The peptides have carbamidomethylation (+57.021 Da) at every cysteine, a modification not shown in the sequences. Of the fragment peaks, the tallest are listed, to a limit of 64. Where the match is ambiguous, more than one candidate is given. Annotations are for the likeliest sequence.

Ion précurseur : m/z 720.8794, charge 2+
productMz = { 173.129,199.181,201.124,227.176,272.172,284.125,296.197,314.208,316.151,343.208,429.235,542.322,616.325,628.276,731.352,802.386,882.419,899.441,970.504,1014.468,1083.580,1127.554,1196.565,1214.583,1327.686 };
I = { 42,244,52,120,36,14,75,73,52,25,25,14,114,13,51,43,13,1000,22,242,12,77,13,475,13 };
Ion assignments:
173.13 → int IS-CO
199.18 → a2
201.12 → int IS
227.18 → b2
272.17 → y2
284.13 → int DPA
296.20 → b3-H2O
314.21 → b3
316.15 → int SLD
343.21 → y3
429.24 → int ISLD
542.32 → b5
616.33 → y5
628.28 → int PADCLA
731.35 → y6
802.39 → y7
882.42 → y8-NH3
899.44 → y8
1014.47 → y9
1127.55 → y10
1196.57 → y11-H2O
1214.58 → y11
Possible sequences:
1. IISLDPADCLAPR, probability 99%
Mods: only the fixed ones
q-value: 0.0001
Protein's organism: Trichoplusia ni
Measured neutral mass: 1439.744 Da
Order not fixed by the main ion series: C9-L10, P12-R13

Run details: Species in the dataset: Spodoptera frugiperda and Trichoplusia ni. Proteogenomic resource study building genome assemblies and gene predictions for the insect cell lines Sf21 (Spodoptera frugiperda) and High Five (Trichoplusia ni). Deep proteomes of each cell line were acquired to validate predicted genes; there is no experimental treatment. The sample: strain: High Five; material: cells; extract: tryptic peptides, high pH reversed-phase prefractionated; method: MaxQuant Andromeda peak list, HCD FTMS. The protease here was trypsin. The peak lists were processed by MaxQuant, which moves fragments of known charge to their 1+ m/z.